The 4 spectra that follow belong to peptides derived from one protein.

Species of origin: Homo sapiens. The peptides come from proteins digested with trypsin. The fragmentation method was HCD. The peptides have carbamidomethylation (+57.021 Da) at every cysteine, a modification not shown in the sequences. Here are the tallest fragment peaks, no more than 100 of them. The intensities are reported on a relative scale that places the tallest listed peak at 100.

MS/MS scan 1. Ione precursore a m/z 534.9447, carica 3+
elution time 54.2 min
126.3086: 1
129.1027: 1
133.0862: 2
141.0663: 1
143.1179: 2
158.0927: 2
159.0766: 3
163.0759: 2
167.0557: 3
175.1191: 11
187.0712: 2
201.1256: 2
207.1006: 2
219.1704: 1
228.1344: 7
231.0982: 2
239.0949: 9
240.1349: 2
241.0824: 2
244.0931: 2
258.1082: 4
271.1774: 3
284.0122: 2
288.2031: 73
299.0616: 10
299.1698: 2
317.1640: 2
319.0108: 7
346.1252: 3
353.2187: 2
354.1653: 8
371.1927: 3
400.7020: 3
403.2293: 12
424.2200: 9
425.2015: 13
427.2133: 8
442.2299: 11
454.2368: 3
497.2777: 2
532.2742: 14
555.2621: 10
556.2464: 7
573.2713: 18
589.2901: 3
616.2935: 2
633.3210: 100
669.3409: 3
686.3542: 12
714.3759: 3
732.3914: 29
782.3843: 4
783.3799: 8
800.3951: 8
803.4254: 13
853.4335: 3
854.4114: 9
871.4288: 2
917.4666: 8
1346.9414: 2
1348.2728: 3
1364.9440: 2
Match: QELAMLNAVTEDLR (99%)
Fragment annotation: 158.0927 [y1-NH3], 175.1191 [y1], 201.1256 [internal VT], 228.1344 [internal LN], 231.0982 [internal TE], 241.0824 [b2-NH3], 258.1082 [b2], 271.1774 [y2-NH3], 288.2031 [y2], 299.1698 [internal LNA], 317.1640 [y5^2], 346.1252 [internal TED], 354.1653 [b3-NH3], 371.1927 [b3], 403.2293 [y3], 424.2200 [b4-H2O], 425.2015 [b4-NH3], 442.2299 [b4], 532.2742 [y4], 555.2621 [b5-H2O], 556.2464 [b5-NH3], 573.2713 [b5], 616.2935 [y5-NH3], 633.3210 [y5], 686.3542 [b6], 714.3759 [y6-H2O], 732.3914 [y6], 782.3843 [b7-H2O], 800.3951 [b7], 803.4254 [y7], 854.4114 [b8-NH3], 871.4288 [b8], 917.4666 [y8]

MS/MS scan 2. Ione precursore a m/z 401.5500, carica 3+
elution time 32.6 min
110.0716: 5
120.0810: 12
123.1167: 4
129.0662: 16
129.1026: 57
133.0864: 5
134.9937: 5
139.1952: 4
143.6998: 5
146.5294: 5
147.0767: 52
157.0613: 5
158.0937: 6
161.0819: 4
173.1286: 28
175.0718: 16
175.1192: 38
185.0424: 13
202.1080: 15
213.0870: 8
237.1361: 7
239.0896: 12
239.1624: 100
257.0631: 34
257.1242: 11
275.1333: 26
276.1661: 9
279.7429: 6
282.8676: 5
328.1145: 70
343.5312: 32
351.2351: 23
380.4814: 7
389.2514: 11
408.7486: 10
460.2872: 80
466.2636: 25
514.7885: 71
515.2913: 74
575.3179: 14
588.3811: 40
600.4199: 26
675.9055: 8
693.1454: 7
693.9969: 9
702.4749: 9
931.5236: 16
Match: SSPDDLKALTR (99%)
Fragment annotation: 147.0767 [a2], 157.0613 [b2-H2O], 158.0937 [y1-NH3], 175.0718 [b2], 175.1192 [y1], 276.1661 [y2], 328.1145 [internal PDD], 343.5312 [y9^3], 351.2351 [y6^2], 389.2514 [y3], 408.7486 [y7^2], 460.2872 [y4], 466.2636 [y8^2], 514.7885 [y9^2], 515.2913 [y9^2 iso1], 588.3811 [y5], 931.5236 [y8]

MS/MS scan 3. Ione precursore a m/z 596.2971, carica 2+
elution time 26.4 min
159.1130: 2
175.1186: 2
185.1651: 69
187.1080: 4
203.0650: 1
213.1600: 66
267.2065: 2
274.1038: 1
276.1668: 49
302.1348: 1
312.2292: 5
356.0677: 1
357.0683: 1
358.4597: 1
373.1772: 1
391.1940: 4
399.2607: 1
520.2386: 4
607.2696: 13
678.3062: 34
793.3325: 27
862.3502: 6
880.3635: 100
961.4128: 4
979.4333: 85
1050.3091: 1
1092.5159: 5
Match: VLVSN[Deamidated]ASEDTR (99%)
Fragment annotation: 159.1130 [internal VS-CO], 175.1186 [y1], 185.1651 [a2], 187.1080 [internal VS], 203.0650 [internal SN[Deamidated]], 213.1600 [b2], 274.1038 [internal SN[Deamidated]A], 276.1668 [y2], 302.1348 [internal VSN[Deamidated]], 312.2292 [b3], 391.1940 [y3], 399.2607 [b4], 520.2386 [y4], 607.2696 [y5], 678.3062 [y6], 793.3325 [y7], 862.3502 [y8-H2O], 880.3635 [y8], 979.4333 [y9], 1092.5159 [y10]

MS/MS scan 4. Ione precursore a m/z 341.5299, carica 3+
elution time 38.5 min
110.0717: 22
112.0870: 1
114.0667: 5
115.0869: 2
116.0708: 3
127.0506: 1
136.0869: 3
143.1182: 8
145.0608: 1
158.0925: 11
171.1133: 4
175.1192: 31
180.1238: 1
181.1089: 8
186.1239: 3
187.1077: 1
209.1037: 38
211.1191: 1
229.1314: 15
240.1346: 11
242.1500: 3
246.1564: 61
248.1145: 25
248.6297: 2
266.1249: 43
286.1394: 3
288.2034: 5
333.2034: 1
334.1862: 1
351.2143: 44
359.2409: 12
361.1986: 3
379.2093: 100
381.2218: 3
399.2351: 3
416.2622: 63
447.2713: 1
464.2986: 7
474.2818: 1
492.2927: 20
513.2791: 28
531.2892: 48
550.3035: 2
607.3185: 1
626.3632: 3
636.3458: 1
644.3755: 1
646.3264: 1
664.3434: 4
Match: HAGLLDGLAR (99%)
Fragment annotation: 110.0717 [immonium H], 112.0870 [immonium R-NH3], 143.1182 [internal GL-CO], 158.0925 [y1-NH3], 171.1133 [internal GL], 175.1192 [y1], 180.1238 [y3^2], 181.1089 [a2], 209.1037 [b2], 229.1314 [y2-NH3], 242.1500 [internal AGL], 246.1564 [y2], 248.1145 [b3-H2O], 266.1249 [b3], 286.1394 [internal LDG], 351.2143 [a4], 359.2409 [y3], 361.1986 [b4-H2O], 379.2093 [b4], 399.2351 [y4-NH3], 416.2622 [y4], 464.2986 [a5], 474.2818 [b5-H2O], 492.2927 [b5], 513.2791 [y5-H2O], 531.2892 [y5], 607.3185 [b6], 626.3632 [y6-H2O], 636.3458 [a7], 644.3755 [y6], 646.3264 [b7-H2O], 664.3434 [b7]

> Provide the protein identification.
Scavenger receptor class A member 5 (SCARA5, Q6ZMJ2).

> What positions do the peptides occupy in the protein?
SSPDDLKALTR (86-96), HAGLLDGLAR (202-211), VLVSNASEDTR (250-260), QELAMLNAVTEDLR (275-288).

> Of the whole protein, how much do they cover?
46 of 495 residues covered (9%).